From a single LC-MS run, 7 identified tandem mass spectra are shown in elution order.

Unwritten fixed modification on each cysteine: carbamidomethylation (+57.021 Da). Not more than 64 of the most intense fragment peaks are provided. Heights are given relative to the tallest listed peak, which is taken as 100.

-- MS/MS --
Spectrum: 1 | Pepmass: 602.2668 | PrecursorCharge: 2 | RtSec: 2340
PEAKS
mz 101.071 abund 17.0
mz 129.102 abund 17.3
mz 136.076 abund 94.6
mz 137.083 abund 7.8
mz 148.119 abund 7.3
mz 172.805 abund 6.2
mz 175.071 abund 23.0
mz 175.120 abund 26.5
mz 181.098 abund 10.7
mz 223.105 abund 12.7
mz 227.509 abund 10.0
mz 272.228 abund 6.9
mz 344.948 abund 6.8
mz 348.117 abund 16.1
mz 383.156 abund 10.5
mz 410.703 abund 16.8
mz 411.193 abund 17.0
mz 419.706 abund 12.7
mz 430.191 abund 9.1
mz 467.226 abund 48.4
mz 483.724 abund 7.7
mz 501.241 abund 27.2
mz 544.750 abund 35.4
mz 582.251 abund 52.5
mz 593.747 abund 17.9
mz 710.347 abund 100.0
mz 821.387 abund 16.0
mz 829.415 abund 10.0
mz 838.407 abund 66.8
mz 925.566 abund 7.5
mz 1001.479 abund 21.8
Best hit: DSYQKDYER
Match confidence: 0.99
Peak identities:
101.071 immonium Q
136.076 immonium Y
175.071 a2
175.120 y1
348.117 b3-18
410.703 y6-18(2+)
411.193 y6-17(2+)
419.706 y6(2+)
467.226 y3
501.241 y7(2+)
544.750 y8(2+)
582.251 y4
593.747 precursor-17(2+)
710.347 y5
821.387 y6-17
838.407 y6
1001.479 y7

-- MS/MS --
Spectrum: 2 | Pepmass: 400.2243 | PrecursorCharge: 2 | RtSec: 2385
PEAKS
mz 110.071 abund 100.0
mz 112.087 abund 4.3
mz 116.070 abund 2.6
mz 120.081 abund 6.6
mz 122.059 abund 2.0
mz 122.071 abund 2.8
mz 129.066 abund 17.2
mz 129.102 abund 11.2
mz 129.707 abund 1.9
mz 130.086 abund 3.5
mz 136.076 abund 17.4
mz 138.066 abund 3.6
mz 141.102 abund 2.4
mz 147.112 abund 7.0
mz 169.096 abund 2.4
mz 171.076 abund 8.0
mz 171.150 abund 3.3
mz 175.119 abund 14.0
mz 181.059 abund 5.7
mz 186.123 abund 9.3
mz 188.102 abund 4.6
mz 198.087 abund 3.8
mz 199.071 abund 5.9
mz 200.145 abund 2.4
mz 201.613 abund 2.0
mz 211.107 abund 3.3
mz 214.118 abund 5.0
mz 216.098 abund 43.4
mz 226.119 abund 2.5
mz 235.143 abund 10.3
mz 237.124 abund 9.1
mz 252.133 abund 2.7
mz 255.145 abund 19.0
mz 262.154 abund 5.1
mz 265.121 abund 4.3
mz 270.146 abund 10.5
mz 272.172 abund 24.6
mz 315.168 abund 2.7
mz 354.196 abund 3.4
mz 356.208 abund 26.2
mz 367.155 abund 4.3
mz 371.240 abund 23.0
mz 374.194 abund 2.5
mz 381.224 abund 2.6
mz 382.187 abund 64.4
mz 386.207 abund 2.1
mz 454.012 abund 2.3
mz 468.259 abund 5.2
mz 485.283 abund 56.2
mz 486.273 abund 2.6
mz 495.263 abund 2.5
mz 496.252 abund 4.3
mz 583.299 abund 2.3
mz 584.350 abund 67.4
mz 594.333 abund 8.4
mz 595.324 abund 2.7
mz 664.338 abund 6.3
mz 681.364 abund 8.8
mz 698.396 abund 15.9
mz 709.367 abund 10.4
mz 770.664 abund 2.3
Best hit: TNVNVPR
Match confidence: 0.99
Peak identities:
112.087 immonium R-17
175.119 y1
186.123 int. NV-28
188.102 a2
198.087 b2-18
199.071 b2-17
214.118 int. NV
216.098 b2
255.145 y2-17
272.172 y2
315.168 b3
371.240 y3
468.259 y4-17
485.283 y4
584.350 y5
681.364 y6-17
698.396 y6

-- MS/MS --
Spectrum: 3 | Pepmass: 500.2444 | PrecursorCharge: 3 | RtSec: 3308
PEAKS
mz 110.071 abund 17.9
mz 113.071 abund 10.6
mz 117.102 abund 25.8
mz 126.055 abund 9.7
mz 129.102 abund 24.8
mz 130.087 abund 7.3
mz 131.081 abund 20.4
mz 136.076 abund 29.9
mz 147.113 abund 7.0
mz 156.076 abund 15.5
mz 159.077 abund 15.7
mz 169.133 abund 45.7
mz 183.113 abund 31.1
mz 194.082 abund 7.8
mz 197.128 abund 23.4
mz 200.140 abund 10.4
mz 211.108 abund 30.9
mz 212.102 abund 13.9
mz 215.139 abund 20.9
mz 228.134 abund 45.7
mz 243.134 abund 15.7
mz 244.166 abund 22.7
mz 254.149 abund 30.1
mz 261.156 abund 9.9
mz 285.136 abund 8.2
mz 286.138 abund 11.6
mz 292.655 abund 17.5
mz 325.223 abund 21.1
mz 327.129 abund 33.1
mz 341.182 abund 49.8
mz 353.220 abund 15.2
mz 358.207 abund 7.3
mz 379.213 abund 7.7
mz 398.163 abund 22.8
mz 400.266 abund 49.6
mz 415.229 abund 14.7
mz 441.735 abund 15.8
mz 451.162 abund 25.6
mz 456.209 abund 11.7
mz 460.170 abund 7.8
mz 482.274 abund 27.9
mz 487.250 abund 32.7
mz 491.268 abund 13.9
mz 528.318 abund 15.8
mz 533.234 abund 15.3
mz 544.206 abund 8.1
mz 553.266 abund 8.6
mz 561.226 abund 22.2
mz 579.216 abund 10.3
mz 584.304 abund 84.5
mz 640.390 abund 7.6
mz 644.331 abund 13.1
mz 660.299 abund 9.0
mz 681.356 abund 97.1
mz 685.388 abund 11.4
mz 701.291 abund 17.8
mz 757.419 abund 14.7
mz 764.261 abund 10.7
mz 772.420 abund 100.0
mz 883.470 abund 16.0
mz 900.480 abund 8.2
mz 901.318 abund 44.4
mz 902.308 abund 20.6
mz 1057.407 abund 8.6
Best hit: GTPNDAYVPPPENK
Match confidence: 0.90
Peak identities:
129.102 y1-18
130.087 y1-17
131.081 y2(2+)
136.076 immonium Y
147.113 y1
159.077 b2
228.134 a3
261.156 y2
292.655 y5(2+)
327.129 int. PND
341.182 y6(2+)
487.250 y4
561.226 int. PNDAY
584.304 y5
660.299 int. PNDAYV
681.356 y6
701.291 b7-18

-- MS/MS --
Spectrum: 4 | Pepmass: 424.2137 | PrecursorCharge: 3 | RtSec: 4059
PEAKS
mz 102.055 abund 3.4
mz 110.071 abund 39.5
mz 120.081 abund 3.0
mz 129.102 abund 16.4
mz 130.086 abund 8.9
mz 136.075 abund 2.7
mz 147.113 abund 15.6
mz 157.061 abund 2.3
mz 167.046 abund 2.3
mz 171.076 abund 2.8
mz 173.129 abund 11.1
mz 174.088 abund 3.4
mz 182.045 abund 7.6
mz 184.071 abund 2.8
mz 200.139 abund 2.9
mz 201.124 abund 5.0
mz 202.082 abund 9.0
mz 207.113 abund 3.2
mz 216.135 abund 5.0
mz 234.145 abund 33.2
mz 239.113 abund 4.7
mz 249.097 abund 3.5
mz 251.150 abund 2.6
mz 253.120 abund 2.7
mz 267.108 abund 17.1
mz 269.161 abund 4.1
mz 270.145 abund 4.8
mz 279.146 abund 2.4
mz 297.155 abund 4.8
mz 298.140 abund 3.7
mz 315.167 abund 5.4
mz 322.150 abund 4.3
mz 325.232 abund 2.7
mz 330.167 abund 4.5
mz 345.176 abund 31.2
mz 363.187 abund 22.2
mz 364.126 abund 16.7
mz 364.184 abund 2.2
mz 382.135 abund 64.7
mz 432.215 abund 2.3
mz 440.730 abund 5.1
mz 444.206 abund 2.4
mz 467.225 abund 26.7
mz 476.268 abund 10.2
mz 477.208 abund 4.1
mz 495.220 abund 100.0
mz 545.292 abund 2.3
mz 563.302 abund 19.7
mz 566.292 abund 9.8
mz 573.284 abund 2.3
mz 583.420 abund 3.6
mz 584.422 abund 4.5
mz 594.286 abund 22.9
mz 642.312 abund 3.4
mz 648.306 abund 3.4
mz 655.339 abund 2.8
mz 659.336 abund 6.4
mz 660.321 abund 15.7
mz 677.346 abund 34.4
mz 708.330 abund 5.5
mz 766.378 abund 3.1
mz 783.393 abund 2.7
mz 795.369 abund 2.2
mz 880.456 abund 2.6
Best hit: HEDLVNSIESK
Match confidence: 0.99
Peak identities:
102.055 immonium E
110.071 immonium H
129.102 y1-18
130.086 y1-17
147.113 y1
173.129 int. SI-28
174.088 int. NS-28
184.071 int. NS-18
201.124 int. SI
202.082 int. NS
216.135 y2-18
234.145 y2
239.113 a2
249.097 b2-18
267.108 b2
297.155 int. NSI-18
315.167 int. NSI
330.167 int. SIE
345.176 y3-18
363.187 y3
364.126 b3-18
382.135 b3
444.206 int. NSIE
467.225 a4
476.268 y4
477.208 b4-18
495.220 b4
545.292 y5-18
563.302 y5
566.292 a5
594.286 b5
659.336 y6-18
660.321 y6-17
677.346 y6
708.330 b6
795.369 b7

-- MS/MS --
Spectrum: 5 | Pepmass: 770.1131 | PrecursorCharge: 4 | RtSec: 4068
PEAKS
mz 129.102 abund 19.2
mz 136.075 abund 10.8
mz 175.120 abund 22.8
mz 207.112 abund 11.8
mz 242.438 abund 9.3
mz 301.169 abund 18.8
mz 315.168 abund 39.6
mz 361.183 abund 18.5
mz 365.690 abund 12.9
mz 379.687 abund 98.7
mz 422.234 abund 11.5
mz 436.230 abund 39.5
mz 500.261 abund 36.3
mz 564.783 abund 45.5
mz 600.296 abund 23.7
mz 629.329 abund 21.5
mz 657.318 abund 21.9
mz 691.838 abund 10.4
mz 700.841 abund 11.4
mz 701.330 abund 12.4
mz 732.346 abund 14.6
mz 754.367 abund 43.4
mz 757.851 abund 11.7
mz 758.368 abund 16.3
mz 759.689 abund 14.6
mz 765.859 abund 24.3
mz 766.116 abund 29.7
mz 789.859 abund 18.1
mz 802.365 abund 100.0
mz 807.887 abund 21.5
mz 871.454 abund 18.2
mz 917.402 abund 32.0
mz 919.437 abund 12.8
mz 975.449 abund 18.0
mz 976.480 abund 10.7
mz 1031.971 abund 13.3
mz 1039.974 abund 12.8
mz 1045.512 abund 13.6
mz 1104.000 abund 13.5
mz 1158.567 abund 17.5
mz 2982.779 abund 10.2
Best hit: HRTPHEIQEANSVDM[+15.9949]SALKDPQTDADR
Match confidence: 0.99
Peak identities:
175.120 y1
315.168 b5(2+)
361.183 y3
379.687 b6(2+)
436.230 b7(2+)
500.261 b8(2+)
564.783 b9(2+)
600.296 b10(2+)
629.329 b5
657.318 b11(2+)
691.838 b12-18(2+)
700.841 b12(2+)
732.346 y13(2+)
758.368 b6
765.859 precursor-17(4+)
766.116 precursor-17(4+)+i
789.859 y14(2+)
802.365 y7
807.887 b14(2+)
871.454 b7
917.402 y8
975.449 y18(2+)
1039.974 y19(2+)
1104.000 y20(2+)
1158.567 y10

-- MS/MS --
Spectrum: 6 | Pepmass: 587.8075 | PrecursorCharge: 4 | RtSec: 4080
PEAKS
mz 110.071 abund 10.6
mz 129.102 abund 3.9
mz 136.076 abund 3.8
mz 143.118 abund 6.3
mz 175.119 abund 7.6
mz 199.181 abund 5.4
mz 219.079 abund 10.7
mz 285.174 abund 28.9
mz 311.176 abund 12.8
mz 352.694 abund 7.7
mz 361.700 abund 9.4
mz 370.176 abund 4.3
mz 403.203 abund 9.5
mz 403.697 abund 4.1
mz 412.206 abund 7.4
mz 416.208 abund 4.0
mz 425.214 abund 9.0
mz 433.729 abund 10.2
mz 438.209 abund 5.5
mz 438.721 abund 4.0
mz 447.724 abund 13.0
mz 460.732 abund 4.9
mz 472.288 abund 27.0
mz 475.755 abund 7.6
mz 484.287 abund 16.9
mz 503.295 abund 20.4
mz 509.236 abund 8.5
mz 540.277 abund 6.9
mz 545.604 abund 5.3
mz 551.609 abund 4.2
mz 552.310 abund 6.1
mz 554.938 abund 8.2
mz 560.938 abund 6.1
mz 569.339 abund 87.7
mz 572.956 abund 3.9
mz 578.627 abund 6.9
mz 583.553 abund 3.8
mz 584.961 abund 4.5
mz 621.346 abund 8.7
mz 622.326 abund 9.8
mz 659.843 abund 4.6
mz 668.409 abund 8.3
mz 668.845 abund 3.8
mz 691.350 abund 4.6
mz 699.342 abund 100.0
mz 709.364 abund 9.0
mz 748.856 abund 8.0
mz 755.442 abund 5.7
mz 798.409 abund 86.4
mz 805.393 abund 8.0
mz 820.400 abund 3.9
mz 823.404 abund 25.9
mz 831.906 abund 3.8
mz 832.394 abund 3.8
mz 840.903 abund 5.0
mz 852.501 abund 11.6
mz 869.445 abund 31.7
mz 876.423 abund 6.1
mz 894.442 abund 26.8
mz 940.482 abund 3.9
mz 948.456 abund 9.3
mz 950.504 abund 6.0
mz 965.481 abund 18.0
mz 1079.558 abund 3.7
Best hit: RVIDHTLDEKECPSVPPTVR
Match confidence: 0.99
Peak identities:
110.071 immonium H
175.119 y1
285.174 y5(2+)
311.176 b5(2+)
352.694 b6-18(2+)
361.700 b6(2+)
472.288 y4
475.755 b8(2+)
484.287 b4
540.277 b9(2+)
552.310 y5-17
560.938 b14(3+)
569.339 y5
583.553 precursor-17(4+)
621.346 b5
659.843 b11-18(2+)
668.409 y6
668.845 b11(2+)
748.856 b12(2+)
755.442 y7
805.393 y14-17(2+)
831.906 b14-18(2+)
832.394 b14-17(2+)
840.903 b14(2+)
852.501 y8
950.504 b8

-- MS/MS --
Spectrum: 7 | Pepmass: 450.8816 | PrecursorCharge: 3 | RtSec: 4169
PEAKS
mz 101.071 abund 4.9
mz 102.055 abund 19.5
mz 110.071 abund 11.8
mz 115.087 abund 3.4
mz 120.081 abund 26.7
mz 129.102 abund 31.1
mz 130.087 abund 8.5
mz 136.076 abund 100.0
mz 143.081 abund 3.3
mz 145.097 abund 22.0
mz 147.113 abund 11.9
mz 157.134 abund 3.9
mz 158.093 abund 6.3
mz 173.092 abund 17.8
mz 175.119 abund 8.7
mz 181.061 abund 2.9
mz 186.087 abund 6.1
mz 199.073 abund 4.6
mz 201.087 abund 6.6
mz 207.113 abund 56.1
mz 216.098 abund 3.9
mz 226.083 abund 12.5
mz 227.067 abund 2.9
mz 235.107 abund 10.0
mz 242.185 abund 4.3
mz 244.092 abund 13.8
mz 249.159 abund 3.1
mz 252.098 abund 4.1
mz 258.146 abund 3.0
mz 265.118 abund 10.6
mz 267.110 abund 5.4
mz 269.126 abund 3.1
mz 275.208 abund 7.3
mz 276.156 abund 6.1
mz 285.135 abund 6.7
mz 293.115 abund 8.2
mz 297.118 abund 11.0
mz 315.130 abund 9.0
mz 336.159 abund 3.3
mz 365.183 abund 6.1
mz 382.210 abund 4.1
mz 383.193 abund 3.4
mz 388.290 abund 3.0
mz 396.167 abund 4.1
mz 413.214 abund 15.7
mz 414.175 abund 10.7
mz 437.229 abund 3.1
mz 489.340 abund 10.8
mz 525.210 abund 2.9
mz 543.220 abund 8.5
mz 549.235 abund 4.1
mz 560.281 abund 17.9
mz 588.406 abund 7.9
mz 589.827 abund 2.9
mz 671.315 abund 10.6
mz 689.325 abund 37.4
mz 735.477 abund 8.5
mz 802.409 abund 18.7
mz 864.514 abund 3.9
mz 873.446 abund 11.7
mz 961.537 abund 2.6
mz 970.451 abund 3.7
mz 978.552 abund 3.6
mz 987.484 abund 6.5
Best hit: AYENAIEFHEK
Match confidence: 0.99
Peak identities:
102.055 immonium E
110.071 immonium H
120.081 immonium F
129.102 y1-18
130.087 y1-17
136.076 immonium Y
147.113 y1
158.093 int. NA-28
186.087 int. NA
207.113 y3(2+)
216.098 int. EN-28
226.083 int. EN-18
235.107 b2
244.092 int. EN
258.146 y2-18
265.118 int. YE-28
267.110 int. HE
276.156 y2
285.135 int. FH
293.115 int. YE
297.118 int. ENA-18
315.130 int. ENA
336.159 a3
396.167 int. EFH-18
413.214 y3
414.175 int. EFH
437.229 y7(2+)
543.220 int. EFHE
549.235 b5
560.281 y4
671.315 y5-18
689.325 y5
802.409 y6
873.446 y7
970.451 y8-17
987.484 y8
Likely co-fragmented peptide: TAAENEFVTLKK (3+, m/z 450.91): b2 173.092, y2 275.208, y3 388.290, y4 489.340, y5 588.406, y6 735.477, y7 864.514

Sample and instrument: Species: Saccharomyces cerevisiae. The study asks how assembly of respiratory complex IV and ATP synthase (complex V) is coordinated in yeast mitochondria, identifying the protein Mra1 as a brake on complex IV assembly. Mitochondria from wild-type and knockout yeast were analysed by complexome profiling (blue-native gel slices) and by differential label-free proteomics of triplicate mitochondrial preparations. The sample: material: mitochondria. The enzyme used for digestion was trypsin. The measurements were made on Orbitrap Exploris 480.